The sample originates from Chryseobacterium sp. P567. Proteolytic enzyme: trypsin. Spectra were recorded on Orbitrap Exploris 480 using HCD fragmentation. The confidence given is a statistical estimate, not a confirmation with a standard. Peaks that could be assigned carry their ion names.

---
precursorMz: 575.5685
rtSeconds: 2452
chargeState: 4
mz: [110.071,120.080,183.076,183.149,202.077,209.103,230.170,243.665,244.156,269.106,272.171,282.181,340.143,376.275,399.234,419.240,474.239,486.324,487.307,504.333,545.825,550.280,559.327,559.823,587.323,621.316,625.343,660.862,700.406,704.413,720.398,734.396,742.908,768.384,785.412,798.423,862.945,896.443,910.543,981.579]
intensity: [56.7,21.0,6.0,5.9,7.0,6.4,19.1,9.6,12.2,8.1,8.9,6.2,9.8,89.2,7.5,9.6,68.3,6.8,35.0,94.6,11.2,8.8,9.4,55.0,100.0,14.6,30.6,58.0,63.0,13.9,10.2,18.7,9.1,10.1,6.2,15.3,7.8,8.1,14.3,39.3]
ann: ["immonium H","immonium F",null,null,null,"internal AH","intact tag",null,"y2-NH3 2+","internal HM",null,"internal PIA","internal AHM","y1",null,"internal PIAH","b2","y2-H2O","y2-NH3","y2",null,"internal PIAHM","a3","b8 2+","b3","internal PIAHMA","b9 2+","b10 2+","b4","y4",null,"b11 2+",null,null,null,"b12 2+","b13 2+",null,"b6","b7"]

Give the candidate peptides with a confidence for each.
(+229.16)-EDIIPIAHMAFQEAQK(+229.16)
How sure: 99%

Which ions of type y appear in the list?
y1, y2 and y4.

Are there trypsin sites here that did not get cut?
No missed cleavages.